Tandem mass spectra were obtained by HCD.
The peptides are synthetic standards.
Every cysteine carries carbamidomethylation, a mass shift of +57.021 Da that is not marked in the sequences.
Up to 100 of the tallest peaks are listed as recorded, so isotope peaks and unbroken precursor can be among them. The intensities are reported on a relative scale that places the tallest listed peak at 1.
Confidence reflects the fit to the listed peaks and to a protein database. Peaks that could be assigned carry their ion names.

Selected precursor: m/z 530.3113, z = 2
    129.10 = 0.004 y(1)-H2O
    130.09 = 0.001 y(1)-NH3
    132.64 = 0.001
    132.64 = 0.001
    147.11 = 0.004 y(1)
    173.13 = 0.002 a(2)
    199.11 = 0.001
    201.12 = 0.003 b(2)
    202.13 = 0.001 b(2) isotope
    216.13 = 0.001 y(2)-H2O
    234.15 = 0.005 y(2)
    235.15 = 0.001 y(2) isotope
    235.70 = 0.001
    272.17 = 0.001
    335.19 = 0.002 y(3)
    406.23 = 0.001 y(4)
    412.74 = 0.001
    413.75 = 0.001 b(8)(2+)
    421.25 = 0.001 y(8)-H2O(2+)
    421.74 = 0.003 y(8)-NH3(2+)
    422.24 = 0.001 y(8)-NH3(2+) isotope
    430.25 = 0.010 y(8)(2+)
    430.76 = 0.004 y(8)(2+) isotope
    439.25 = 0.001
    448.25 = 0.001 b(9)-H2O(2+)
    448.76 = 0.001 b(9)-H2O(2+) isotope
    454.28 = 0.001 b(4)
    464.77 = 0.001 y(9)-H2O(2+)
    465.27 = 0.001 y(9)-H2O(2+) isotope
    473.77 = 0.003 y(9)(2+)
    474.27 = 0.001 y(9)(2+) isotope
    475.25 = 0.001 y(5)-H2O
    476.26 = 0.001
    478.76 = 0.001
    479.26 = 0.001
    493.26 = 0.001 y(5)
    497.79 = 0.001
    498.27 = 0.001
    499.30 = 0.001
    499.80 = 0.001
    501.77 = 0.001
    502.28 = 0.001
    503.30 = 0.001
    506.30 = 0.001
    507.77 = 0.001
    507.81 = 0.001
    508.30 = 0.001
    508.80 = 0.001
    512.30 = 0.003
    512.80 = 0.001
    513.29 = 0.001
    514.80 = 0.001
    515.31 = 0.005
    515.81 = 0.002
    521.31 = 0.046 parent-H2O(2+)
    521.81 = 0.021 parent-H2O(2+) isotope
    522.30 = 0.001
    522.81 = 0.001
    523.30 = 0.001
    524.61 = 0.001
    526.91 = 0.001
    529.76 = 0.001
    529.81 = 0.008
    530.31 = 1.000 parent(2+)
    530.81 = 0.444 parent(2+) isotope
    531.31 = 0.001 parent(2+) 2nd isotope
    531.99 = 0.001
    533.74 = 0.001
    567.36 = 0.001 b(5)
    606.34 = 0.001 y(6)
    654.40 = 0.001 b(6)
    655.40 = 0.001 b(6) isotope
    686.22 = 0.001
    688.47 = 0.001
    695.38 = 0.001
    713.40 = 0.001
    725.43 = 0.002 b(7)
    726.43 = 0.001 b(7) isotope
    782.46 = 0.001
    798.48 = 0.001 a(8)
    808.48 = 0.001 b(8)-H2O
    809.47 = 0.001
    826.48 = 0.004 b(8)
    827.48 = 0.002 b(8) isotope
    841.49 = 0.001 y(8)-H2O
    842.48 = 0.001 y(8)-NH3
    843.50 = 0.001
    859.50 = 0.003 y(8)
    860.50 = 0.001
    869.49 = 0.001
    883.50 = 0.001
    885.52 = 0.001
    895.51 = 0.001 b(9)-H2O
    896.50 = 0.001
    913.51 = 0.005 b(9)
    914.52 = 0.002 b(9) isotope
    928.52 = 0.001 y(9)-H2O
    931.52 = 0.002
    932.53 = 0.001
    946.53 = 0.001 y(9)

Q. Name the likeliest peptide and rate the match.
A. LSPRISATSK (near certain)

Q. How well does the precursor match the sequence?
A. Theoretical m/z 530.3115; mass error -0.3 ppm.

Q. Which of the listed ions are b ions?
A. b2, b4, b5, b6, b7, b8 and b9.

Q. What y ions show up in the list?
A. y1, y2, y3, y4, y5, y6, y8 and y9.